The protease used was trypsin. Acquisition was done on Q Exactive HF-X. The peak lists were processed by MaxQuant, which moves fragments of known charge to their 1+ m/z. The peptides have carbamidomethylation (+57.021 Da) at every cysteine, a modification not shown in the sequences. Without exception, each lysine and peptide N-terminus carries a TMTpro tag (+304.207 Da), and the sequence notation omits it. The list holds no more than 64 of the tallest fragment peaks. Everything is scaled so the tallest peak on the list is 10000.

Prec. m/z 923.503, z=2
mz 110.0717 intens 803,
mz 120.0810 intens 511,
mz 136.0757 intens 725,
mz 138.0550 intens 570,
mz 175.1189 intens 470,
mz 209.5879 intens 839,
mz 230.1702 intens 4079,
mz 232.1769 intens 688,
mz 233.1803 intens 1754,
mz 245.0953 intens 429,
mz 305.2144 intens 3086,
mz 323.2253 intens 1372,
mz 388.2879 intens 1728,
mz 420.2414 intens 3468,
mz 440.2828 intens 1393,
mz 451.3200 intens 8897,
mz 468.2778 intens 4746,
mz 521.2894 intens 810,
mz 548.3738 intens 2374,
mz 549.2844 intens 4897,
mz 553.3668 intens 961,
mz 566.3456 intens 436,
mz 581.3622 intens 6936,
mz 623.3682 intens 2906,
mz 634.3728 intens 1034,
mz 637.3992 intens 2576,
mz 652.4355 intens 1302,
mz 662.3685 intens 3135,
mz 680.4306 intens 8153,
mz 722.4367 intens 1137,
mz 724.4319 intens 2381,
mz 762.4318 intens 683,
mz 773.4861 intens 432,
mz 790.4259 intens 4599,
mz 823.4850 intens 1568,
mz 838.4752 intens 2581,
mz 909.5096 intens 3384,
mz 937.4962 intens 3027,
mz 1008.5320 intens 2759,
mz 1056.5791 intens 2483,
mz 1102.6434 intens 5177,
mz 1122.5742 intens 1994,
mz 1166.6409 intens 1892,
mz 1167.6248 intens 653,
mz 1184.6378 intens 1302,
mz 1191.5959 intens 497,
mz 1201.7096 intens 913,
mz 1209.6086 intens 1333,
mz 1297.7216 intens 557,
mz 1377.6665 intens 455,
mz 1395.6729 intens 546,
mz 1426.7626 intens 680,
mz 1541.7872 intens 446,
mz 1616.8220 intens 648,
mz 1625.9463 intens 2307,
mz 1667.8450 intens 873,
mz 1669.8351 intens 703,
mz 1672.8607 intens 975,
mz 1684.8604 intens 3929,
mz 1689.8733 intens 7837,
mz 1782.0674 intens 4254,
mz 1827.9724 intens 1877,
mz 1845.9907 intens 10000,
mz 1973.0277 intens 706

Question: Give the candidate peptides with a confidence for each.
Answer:
  DEIQFANSWK, firm, 99%

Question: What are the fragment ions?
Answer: 451.3200 [y1], 637.3992 [y2], 724.4319 [y3], 838.4752 [y4], 909.5096 [y5], 1056.5791 [y6], 1184.6378 [y7], 1297.7216 [y8], 1426.7626 [y9], 420.2414 [b1], 549.2844 [b2], 662.3685 [b3], 790.4259 [b4], 937.4962 [b5], 1008.5320 [b6], 1122.5742 [b7], 1209.6086 [b8], 1191.5959 [b8-H2O], 1377.6665 [b9-H2O], 521.2894 [a2], 634.3728 [a3], 762.4318 [a4], 1845.9907 [prec], 120.0810 [imm. F], 305.2144 [cleaved tag]

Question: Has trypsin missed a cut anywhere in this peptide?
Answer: Missed sites: 0.

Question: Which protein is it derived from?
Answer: IgGFc-binding protein-like (LOC103051353, A0A9F5MTC2), residues 821 to 830 (not unique: other genes encoding it, 1).

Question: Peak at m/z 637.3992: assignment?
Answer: The ion y2 accounts for m/z 637.3992: the last 2 residues (WK), charge 1+.